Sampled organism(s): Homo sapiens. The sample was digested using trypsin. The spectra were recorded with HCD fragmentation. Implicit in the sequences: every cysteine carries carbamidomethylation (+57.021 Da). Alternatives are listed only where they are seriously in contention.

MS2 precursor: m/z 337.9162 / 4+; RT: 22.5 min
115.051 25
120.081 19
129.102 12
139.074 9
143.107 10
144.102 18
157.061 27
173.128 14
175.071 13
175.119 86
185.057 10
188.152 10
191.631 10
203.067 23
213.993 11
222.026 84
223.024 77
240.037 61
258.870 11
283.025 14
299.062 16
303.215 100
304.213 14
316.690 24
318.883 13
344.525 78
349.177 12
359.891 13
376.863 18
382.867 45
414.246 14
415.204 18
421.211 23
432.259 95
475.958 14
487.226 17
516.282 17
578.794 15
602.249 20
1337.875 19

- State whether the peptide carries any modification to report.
  Nope.

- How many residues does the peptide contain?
  It has 11 residues.

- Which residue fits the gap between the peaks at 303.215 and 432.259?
  Gap of 129.044 observed, consistent with residue mass 129.043 for glutamate (E).

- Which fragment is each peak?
  y1 +R 175.12
y2 +K 303.22
y3 +E 432.26
y5^2 +SL 316.69
y8^2 +NRE 516.28
y8^3 344.53
y9^3 +D 382.87
y10^3 +D 421.21
b2 +SD 203.07
y3-H2O 414.25
b2-H2O 185.06
a2 175.07
internal-NRES 487.23

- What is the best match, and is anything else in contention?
  SDDNRESLEKR (confidence 0.99)

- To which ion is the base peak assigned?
  At m/z 303.215 the ion is y2, which denotes the last 2 residues (KR), charge 1+.